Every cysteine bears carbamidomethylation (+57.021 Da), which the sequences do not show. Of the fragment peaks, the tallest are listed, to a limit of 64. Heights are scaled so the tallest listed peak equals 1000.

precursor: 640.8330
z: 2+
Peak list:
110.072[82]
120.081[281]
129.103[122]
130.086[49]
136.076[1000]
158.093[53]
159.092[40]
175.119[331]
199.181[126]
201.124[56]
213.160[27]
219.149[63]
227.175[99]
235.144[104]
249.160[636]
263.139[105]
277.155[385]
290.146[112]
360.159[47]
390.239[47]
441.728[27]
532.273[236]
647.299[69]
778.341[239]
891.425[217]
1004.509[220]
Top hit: YLLLMDLQ(+0.98)DR, probability 98%
Modifications: deamidation on Q8 | Chemical formula: C57H93N13O18S | Error: +2.5 ppm | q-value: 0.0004 | Taxon: Rattus norvegicus | Measured neutral mass: 1279.651 Da
Ion assignments:
136.076,immonium Y
158.093,y1-NH3
175.119,y1
199.181,int LL-CO
227.175,int LL
249.160,a2
277.155,b2
290.146,y2
360.159,int LMD
390.239,b3
532.273,y4
647.299,y5
778.341,y6
891.425,y7
1004.509,y8

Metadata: Taxonomy: Rattus norvegicus. Digest: trypsin.